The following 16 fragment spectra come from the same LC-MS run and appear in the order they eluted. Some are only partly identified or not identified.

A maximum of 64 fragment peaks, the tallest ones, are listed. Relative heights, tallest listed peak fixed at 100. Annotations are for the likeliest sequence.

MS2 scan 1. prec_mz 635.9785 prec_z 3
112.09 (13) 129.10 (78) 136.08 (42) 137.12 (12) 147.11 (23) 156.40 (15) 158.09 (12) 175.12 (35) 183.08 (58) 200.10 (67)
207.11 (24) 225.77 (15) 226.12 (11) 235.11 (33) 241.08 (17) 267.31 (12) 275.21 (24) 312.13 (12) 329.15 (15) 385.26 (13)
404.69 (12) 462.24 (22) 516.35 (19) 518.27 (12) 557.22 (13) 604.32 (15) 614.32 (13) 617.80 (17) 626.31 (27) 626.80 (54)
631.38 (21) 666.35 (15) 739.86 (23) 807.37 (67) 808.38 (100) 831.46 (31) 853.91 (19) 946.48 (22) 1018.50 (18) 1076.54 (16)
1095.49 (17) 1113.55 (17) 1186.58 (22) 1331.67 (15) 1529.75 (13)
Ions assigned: 147.11: y1+, 275.21: y2+, 516.35: y4+, 631.38: y5+, 831.46: y7+, 946.48: y8+, 1331.67: y11+, 666.35: y11++, 739.86: y12++, 853.91: y14++, 200.10: b2+, 329.15: b3+, 129.10: y1-H2O+, 385.26: y3-H2O+, 1186.58: y10-NH3+, 183.08: b2-NH3+, 807.37: b14-H2O++
Leading candidate: AQEVM(+15.99)KQEDAEDLQKK [confident, 99%]
Elemental formula: C78H132N22O31S

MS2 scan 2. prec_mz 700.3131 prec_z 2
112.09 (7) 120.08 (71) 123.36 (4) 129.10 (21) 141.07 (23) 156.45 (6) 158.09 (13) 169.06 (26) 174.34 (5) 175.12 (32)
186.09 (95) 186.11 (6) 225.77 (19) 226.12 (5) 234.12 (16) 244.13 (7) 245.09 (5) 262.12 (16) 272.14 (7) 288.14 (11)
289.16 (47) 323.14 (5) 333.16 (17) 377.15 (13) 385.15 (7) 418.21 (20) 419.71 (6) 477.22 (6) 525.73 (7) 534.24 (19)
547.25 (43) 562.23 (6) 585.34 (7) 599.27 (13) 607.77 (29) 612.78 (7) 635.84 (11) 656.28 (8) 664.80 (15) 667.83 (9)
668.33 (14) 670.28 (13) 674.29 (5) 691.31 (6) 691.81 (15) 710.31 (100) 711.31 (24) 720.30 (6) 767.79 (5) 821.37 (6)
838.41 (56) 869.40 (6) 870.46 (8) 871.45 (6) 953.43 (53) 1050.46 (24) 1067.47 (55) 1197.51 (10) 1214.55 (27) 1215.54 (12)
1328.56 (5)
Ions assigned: 175.12: y1+, 289.16: y2+, 418.21: y3+, 547.25: y4+, 710.31: y5+, 838.41: y6+, 419.71: y6++, 953.43: y7+, 477.22: y7++, 1067.47: y8+, 534.24: y8++, 1214.55: y9+, 607.77: y9++, 1328.56: y10+, 664.80: y10++, 186.09: b2+, 333.16: b3+, 562.23: b5+, 272.14: y2-NH3+, 821.37: y6-NH3+, 1050.46: y8-NH3+, 525.73: y8-NH3++, 1197.51: y9-NH3+, 599.27: y9-NH3++, 656.28: y10-NH3++, 169.06: b2-NH3+, 158.09: a2+, 691.31: parent-H2O++, 691.81: parent-NH3++, 234.12: NF-CO internal, 244.13: DK internal, 262.12: NF internal, 377.15: FND internal, 112.09: immonium R-NH3, 120.08: immonium F
Leading candidate: ANFNDKYEENR [confident, 99%]
Elemental formula: C59H86N18O22

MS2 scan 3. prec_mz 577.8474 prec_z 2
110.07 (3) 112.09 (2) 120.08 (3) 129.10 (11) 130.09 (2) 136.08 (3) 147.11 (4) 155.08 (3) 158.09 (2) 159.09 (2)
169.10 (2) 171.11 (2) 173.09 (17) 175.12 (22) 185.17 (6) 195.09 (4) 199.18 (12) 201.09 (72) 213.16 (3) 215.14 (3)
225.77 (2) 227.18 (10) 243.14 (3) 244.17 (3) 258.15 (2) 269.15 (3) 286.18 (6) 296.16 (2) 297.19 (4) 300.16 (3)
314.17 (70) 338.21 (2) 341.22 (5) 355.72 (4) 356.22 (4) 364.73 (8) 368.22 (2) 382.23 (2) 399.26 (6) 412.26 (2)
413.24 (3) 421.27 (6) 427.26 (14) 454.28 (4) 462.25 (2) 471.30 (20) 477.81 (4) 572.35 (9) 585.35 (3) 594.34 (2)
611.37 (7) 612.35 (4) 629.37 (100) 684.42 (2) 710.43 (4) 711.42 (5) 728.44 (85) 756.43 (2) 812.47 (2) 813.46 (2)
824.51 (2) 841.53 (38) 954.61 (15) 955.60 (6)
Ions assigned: 175.12: y1+, 471.30: y4+, 572.35: y5+, 629.37: y6+, 728.44: y7+, 364.73: y7++, 841.53: y8+, 421.27: y8++, 954.61: y9+, 477.81: y9++, 201.09: b2+, 314.17: b3+, 427.26: b4+, 158.09: y1-NH3+, 454.28: y4-NH3+, 611.37: y6-H2O+, 612.35: y6-NH3+, 710.43: y7-H2O+, 355.72: y7-H2O++, 412.26: y8-H2O++, 296.16: b3-H2O+, 173.09: a2+, 286.18: a3+, 399.26: a4+, 169.10: PA internal, 185.17: LV-CO internal, 199.18: LL-CO internal, 213.16: LV internal, 215.14: EL-CO internal, 227.18: LL internal, 243.14: EL internal, 258.15: VGT internal, 297.19: PAK internal, 338.21: ELL-H2O internal, 356.22: ELL internal, 112.09: immonium R-NH3
Leading candidate: AELLVGTPAKR [confident, 99%]
Elemental formula: C51H91N15O15

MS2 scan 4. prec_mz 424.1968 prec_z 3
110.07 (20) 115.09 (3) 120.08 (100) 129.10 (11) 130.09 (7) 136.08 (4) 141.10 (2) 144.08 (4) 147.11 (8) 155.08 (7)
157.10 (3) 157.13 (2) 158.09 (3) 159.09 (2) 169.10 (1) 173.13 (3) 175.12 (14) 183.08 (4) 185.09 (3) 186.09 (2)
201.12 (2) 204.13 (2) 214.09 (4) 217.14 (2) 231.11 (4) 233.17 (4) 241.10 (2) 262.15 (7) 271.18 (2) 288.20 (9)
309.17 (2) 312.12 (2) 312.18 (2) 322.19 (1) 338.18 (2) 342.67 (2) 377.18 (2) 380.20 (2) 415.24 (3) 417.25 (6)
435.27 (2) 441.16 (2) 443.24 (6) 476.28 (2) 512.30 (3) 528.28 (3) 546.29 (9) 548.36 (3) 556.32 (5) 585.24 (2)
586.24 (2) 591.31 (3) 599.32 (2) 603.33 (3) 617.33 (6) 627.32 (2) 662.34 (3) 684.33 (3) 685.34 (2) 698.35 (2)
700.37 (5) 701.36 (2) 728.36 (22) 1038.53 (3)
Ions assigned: 147.11: y1+, 476.28: y4+, 129.10: y1-H2O+, 130.09: y1-NH3+, 231.11: b2-CH4SO+, 338.18: HSL internal, 110.07: immonium H, 120.08: immonium F
Leading candidate: FM(+15.99)ESFHSLEK [possible, 60%]

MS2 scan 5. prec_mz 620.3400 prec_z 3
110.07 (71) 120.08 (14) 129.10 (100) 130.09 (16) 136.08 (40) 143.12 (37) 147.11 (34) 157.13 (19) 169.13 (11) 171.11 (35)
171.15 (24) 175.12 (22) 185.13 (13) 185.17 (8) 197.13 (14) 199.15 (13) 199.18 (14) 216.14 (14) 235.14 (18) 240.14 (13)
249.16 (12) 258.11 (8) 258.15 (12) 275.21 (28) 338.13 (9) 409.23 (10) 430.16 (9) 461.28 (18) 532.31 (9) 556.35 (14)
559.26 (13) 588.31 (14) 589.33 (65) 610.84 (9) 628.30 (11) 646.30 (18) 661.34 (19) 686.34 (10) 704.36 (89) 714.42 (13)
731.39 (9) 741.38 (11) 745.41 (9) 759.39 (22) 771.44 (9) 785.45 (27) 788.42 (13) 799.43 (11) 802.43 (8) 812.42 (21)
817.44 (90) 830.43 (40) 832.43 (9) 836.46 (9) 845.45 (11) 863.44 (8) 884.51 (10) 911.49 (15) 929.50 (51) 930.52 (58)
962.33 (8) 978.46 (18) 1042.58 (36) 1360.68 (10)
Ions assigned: 147.11: y1+, 275.21: y2+, 461.28: y4+, 532.31: y5+, 589.33: y6+, 704.36: y7+, 817.44: y8+, 409.23: y8++, 930.52: y9+, 1360.68: y13+, 788.42: y15++, 171.11: b2+, 830.43: b8+, 929.50: b9+, 1042.58: b10+, 129.10: y1-H2O+, 130.09: y1-NH3+, 258.15: y5-NH3++, 686.34: y7-H2O+, 799.43: y8-H2O+, 836.46: y16-NH3++, 812.42: b8-H2O+, 911.49: b9-H2O+, 143.12: a2+, 802.43: a8+, 157.13: AI-CO internal, 185.13: AI internal, 216.14: SK internal, 258.11: AGE internal
Leading candidate: VAISKDDTVILDGAGEKK [confident, 99%]
Elemental formula: C80H139N21O29

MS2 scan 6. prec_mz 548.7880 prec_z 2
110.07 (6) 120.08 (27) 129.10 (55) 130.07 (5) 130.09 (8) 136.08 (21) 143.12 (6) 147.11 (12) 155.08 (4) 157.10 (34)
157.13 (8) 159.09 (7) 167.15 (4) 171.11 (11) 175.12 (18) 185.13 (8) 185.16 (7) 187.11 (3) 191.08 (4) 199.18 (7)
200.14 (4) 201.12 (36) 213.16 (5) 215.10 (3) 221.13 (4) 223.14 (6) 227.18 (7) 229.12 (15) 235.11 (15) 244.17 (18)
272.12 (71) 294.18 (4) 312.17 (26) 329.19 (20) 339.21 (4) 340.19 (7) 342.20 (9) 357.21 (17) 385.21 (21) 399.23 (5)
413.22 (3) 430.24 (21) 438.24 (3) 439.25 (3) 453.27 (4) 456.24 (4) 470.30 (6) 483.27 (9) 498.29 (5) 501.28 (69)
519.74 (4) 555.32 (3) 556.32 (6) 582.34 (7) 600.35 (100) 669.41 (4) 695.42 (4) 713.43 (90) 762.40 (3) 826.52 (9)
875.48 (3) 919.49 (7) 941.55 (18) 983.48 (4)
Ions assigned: 147.11: y1+, 294.18: y2+, 983.48: y9+, 171.11: b2+, 129.10: y1-H2O+, 130.09: y1-NH3+, 919.49: y9-CH4SO+, 143.12: a2+, 120.08: immonium F
Leading candidate: IGASM(+15.99)LDVFK [probable, 90%]
Elemental formula: C49H81N11O15S
Likely also present: GVDILVATPGR [z=2] - 157.10: b2+, 175.12: y1+, 272.12: b3+, 329.19: y3+, 385.21: b4+, 430.24: y4+, 498.29: b5+, 501.28: y5+, 600.35: y6+, 713.43: y7+, 826.52: y8+, 941.55: y9+

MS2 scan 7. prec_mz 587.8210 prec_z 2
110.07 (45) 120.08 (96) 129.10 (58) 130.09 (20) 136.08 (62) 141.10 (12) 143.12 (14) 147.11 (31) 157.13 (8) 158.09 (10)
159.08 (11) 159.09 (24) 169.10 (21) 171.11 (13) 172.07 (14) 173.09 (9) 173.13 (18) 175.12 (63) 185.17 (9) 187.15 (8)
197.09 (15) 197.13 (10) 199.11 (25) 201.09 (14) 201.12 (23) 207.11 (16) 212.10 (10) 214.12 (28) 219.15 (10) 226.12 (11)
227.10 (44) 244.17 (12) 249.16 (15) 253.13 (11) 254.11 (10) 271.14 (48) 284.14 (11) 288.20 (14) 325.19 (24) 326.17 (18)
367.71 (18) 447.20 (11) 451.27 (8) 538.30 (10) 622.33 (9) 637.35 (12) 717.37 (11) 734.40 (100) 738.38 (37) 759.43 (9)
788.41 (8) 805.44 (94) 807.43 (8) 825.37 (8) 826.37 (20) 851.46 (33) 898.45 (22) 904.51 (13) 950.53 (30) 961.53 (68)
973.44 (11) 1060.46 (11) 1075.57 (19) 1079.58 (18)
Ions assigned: 175.12: y1+, 288.20: y2+, 451.27: y3+, 637.35: y4+, 734.40: y5+, 367.71: y5++, 805.44: y6+, 904.51: y7+, 961.53: y8+, 1075.57: y9+, 214.12: b2+, 271.14: b3+, 538.30: b6+, 158.09: y1-NH3+, 717.37: y5-NH3+, 788.41: y6-NH3+, 197.09: b2-NH3+, 253.13: b3-H2O+, 254.11: b3-NH3+, 141.10: AP-CO internal, 143.12: VA-CO internal, 169.10: AP internal, 171.11: VA internal, 172.07: NG internal, 284.14: PW internal, 325.19: GVAP internal, 447.20: PWY internal, 136.08: immonium Y, 159.09: immonium W
Leading candidate: VNGVAPWYIR [confident, 99%]
Elemental formula: C56H83N15O13

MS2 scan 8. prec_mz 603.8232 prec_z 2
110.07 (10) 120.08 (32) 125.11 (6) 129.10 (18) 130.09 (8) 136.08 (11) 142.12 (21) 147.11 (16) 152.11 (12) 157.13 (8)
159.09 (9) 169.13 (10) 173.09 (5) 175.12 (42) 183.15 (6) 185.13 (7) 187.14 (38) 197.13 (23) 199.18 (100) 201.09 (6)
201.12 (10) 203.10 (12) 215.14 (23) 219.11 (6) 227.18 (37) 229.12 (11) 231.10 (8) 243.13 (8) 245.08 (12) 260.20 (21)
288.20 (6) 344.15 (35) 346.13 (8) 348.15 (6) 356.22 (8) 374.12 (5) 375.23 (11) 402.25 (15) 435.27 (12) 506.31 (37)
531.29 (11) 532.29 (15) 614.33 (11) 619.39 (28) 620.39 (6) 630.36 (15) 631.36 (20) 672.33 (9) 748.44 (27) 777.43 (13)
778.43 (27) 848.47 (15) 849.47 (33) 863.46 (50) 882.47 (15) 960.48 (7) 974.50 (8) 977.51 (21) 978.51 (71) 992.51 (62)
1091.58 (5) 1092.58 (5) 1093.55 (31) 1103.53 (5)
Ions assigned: 175.12: y1+, 288.20: y2+, 435.27: y3+, 506.31: y4+, 619.39: y5+, 748.44: y6+, 863.46: y7+, 992.51: y8+, 1093.55: y9+, 215.14: b2+, 974.50: y8-H2O+, 197.13: b2-H2O+, 187.14: a2+, 346.13: TED internal, 120.08: immonium F
Leading candidate: LTEDEIAFIR [confident, 99%]
Elemental formula: C54H87N13O18
Likely also present: LIEAFVEQVR [z=2] - 227.18: b2+, 356.22: b3+, 402.25: y3+, 531.29: y4+, 630.36: y5+, 777.43: y6+, 848.47: y7+, 977.51: y8+

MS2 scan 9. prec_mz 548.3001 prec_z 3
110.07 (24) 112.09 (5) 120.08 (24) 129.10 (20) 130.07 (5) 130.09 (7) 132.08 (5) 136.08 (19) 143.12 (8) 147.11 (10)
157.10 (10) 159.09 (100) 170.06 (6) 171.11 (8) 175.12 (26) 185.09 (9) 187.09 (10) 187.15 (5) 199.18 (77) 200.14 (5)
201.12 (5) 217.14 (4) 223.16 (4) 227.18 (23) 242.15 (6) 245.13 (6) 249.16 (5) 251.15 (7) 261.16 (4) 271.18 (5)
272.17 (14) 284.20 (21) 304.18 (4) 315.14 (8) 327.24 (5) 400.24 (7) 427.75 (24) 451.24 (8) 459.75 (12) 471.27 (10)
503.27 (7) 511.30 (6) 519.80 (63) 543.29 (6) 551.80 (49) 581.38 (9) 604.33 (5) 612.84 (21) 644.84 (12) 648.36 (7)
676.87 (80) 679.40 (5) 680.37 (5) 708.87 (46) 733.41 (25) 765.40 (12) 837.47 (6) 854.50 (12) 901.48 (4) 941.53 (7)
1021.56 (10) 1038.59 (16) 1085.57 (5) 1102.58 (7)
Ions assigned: 175.12: y1+, 272.17: y2+, 459.75: y7++, 503.27: y8++, 1102.58: y9+, 551.80: y9++, 644.84: y10++, 708.87: y12++, 765.40: y13++, 227.18: b2+, 284.20: b3+, 451.24: y7-NH3++, 543.29: y9-NH3++, 199.18: a2+, 143.12: LG-CO internal, 157.10: PS-CO internal, 171.11: LG internal, 185.09: PS internal, 242.15: LGA internal, 315.14: GAW internal, 112.09: immonium R-NH3, 136.08: immonium Y, 159.09: immonium W
Leading candidate: ILGAWPSPYVMRPR [confident, 99%]
Elemental formula: C77H119N21O17S

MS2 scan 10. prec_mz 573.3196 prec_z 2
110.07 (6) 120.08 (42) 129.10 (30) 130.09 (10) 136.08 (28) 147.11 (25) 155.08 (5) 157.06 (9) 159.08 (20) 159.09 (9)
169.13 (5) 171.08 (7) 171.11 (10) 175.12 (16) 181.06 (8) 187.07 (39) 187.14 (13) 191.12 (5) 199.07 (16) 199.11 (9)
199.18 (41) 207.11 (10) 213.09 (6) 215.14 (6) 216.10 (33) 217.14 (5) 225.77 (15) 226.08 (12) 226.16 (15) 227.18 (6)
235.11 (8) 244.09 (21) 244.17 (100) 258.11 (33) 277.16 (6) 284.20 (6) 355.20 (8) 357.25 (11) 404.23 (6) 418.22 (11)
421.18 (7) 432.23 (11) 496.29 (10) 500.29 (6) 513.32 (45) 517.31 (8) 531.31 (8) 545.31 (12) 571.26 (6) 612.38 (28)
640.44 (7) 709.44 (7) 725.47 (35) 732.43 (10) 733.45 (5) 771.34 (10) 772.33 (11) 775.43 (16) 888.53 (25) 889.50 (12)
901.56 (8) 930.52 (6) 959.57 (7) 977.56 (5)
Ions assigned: 175.12: y1+, 513.32: y4+, 612.38: y5+, 725.47: y6+, 888.53: y7+, 959.57: y8+, 187.07: b2+, 258.11: b3+, 421.18: b4+, 496.29: y4-NH3+, 159.08: a2+, 136.08: immonium Y
Leading candidate: DAAYLVPQLR [confident, 99%]
Elemental formula: C52H84N14O15

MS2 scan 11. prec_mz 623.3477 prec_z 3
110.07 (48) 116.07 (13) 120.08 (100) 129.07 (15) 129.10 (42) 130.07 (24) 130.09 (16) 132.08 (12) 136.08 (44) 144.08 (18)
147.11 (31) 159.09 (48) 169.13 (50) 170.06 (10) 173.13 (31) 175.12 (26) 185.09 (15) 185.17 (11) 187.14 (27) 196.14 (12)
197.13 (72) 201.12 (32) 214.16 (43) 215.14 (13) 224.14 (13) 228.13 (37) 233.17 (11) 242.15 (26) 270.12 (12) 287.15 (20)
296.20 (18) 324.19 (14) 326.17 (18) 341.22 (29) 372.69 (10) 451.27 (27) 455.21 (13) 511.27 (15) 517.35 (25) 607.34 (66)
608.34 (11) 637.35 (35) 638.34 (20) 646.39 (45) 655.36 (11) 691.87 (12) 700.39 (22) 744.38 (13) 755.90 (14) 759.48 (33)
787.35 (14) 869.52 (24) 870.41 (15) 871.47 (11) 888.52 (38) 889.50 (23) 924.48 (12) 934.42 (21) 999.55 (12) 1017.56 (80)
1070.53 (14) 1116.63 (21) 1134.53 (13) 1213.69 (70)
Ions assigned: 147.11: y1+, 517.35: y4+, 646.39: y5+, 759.48: y6+, 888.52: y7+, 1017.56: y8+, 1116.63: y9+, 1213.69: y10+, 607.34: y10++, 700.39: y11++, 242.15: b2+, 341.22: b3+, 655.36: b5+, 129.10: y1-H2O+, 130.09: y1-NH3+, 999.55: y8-H2O+, 691.87: y11-NH3++, 755.90: y12-NH3++, 224.14: b2-H2O+, 324.19: b3-NH3+, 451.27: b4-H2O+, 637.35: b5-H2O+, 638.34: b5-NH3+, 214.16: a2+, 169.13: PV-CO internal, 187.14: TL-CO internal, 197.13: PV internal, 215.14: TL internal, 228.13: VQ internal, 326.17: PVE internal, 455.21: PVEE internal, 511.27: VQWP internal, 159.09: immonium W
Leading candidate: QLVQWPVEELETLRK [confident, 99%]
Elemental formula: C85H138N22O25

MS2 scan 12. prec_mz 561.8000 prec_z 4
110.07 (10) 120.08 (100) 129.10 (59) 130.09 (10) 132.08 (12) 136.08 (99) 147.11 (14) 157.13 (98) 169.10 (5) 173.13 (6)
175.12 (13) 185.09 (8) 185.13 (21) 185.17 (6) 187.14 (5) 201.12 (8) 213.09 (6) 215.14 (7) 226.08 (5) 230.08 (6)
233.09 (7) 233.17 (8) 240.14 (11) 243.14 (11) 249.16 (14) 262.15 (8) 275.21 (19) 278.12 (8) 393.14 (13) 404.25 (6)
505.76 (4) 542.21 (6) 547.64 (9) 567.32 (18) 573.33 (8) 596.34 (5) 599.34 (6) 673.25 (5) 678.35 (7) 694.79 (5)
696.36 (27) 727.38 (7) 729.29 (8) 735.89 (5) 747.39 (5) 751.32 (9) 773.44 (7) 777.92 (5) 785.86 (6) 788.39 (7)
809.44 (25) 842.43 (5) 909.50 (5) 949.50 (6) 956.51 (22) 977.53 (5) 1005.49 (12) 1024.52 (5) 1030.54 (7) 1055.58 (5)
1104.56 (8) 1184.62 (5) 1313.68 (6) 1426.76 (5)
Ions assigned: 147.11: y1+, 275.21: y2+, 404.25: y3+, 567.32: y4+, 696.36: y5+, 809.44: y6+, 956.51: y7+, 1055.58: y8+, 1184.62: y9+, 1313.68: y10+, 1426.76: y11+, 777.92: y12++, 1030.54: y16++, 185.13: b2+, 129.10: y1-H2O+, 130.09: y1-NH3+, 678.35: y5-H2O+, 157.13: a2+, 215.14: LE-CO internal, 230.08: ND internal, 243.14: LE internal, 278.12: YN internal, 393.14: YND internal, 120.08: immonium F, 136.08: immonium Y
Leading candidate: ALYNDLKLEEVFLEYEKK [confident, 99%]
Elemental formula: C105H162N22O32

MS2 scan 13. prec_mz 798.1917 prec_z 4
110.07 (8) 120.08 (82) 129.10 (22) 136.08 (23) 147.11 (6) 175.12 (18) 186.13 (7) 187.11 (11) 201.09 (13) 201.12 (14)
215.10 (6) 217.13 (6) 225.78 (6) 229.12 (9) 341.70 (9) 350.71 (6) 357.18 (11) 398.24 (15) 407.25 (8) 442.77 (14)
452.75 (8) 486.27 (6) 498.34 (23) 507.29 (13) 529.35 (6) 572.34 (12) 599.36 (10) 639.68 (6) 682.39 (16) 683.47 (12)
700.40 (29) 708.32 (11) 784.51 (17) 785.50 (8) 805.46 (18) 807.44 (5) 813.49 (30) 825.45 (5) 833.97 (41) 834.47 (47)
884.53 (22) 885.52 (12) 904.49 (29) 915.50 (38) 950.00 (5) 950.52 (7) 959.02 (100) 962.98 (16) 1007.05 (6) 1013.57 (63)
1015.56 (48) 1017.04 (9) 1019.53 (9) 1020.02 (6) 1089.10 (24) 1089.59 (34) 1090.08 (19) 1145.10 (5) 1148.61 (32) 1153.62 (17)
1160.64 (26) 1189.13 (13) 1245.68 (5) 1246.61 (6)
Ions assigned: 175.12: y1+, 498.34: y4+, 784.51: y7+, 805.46: y14++, 833.97: y15++, 915.50: y16++, 959.02: y17++, 639.68: y17+++, 1015.56: y18++, 1089.10: y19++, 1153.62: y20++, 1189.13: y21++, 1245.68: y22++, 486.27: b4+, 599.36: b5+, 700.40: b6+, 350.71: b6++, 813.49: b7+, 407.25: b7++, 884.53: b8+, 442.77: b8++, 1013.57: b9+, 507.29: b9++, 1160.64: b10+, 825.45: y15-NH3++, 950.00: y17-H2O++, 1007.05: y18-NH3++, 120.08: b2-NH3++, 682.39: b6-H2O+, 341.70: b6-H2O++, 398.24: b7-H2O++, 1145.10: b20-H2O++, 785.50: a7+, 186.13: GK internal, 187.11: SV internal, 201.09: AE internal, 201.12: VT internal, 136.08: immonium Y, 834.47: y15++ isotope
Leading candidate: RVTELTLAEFLSYGPQREESVTGKPLLR [probable, 90%]
Elemental formula: C142H233N39O44

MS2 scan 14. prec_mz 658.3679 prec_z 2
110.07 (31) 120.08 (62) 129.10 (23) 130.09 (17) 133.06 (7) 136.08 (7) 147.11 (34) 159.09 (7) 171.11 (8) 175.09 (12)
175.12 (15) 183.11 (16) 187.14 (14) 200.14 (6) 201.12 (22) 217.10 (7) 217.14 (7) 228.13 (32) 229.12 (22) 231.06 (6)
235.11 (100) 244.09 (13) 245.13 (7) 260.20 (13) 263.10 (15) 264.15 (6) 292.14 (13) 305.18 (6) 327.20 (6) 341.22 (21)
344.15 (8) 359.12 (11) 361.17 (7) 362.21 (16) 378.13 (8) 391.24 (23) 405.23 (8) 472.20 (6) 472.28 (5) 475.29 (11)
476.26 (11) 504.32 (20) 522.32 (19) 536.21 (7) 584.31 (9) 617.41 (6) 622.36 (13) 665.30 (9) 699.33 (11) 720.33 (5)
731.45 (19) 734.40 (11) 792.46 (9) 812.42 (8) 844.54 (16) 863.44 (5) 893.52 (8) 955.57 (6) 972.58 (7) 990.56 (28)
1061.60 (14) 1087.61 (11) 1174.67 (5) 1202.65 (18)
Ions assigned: 147.11: y1+, 260.20: y2+, 391.24: y3+, 504.32: y4+, 617.41: y5+, 731.45: y6+, 844.54: y7+, 1087.61: y9+, 1202.65: y10+, 229.12: b2+, 344.15: b3+, 472.20: b4+, 699.33: b6+, 812.42: b7+, 129.10: y1-H2O+, 130.09: y1-NH3+, 955.57: y8-NH3+, 201.12: a2+, 341.22: LNI internal, 359.12: DDQ internal
Leading candidate: IDDQLNIIMIK [confident, 99%]
Elemental formula: C58H102N14O18S

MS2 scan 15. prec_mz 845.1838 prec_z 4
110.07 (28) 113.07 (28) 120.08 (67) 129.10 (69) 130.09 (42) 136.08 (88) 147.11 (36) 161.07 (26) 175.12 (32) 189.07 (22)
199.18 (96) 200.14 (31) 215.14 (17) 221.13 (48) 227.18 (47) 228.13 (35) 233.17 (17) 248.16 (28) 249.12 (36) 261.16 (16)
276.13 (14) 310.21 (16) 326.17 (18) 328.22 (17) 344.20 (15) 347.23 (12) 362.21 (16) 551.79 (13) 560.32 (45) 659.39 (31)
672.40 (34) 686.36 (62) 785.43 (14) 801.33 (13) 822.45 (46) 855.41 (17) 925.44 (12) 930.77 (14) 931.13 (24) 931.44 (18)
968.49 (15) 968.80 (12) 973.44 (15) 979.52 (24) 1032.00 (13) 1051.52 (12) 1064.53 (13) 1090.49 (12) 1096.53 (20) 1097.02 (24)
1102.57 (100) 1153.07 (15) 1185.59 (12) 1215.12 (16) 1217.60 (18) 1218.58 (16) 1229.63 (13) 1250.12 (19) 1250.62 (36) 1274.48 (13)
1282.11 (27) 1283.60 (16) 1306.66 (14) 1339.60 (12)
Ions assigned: 175.12: y1+, 686.36: y6+, 785.43: y7+, 1102.57: y10+, 551.79: y10++, 1032.00: y18++, 1096.53: y19++, 1153.07: y20++, 1217.60: y21++, 1282.11: y22++, 227.18: b2+, 328.22: b3+, 968.49: b25+++, 1064.53: y19-CH4SO++, 1185.59: y21-CH4SO++, 1250.12: y22-CH4SO++, 310.21: b3-H2O+, 199.18: a2+, 344.20: LTF-H2O internal, 362.21: LTF internal, 120.08: immonium F, 136.08: immonium Y, 1250.62: y22-CH4SO++ isotope
Leading candidate: ILTFLNIEEIEEVERDM(+15.99)GKPGYVPNTAQR [probable, 90%]
Elemental formula: C148H237N39O49S

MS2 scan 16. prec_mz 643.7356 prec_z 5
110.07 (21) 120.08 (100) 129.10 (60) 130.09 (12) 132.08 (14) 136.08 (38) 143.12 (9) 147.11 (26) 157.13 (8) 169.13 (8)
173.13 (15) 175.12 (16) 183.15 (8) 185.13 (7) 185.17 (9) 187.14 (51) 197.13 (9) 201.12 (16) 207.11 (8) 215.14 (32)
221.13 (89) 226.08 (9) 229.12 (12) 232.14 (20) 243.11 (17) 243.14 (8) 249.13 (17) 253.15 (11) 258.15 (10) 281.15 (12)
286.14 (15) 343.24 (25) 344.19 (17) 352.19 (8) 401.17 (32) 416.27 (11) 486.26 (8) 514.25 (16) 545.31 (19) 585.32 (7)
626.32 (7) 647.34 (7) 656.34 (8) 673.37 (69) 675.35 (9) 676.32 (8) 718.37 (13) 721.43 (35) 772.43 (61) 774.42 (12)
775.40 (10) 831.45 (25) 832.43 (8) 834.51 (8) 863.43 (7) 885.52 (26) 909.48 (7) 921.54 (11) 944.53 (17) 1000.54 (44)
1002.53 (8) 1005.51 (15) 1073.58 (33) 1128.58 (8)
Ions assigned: 147.11: y1+, 343.24: y3+, 721.43: y6+, 834.51: y7+, 921.54: y8+, 249.13: b2+, 832.43: b7+, 129.10: y1-H2O+, 130.09: y1-NH3+, 221.13: a2+, 110.07: immonium H, 120.08: immonium F, 136.08: immonium Y
Leading candidate: TFNQIEVKPEM(+15.99)ISHYLAEFSISYKPVK [probable, 90%]
Elemental formula: C149H228N34O43S
Likely also present: DGLDLVQEAIGR [z=2] - 175.12: y1+, 232.14: y2+, 286.14: b3+, 401.17: b4+, 514.25: b5+, 545.31: y5+, 673.37: y6+, 772.43: y7+, 885.52: y8+, 1000.54: y9+

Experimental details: Enzyme: trypsin. The fragments were produced by HCD.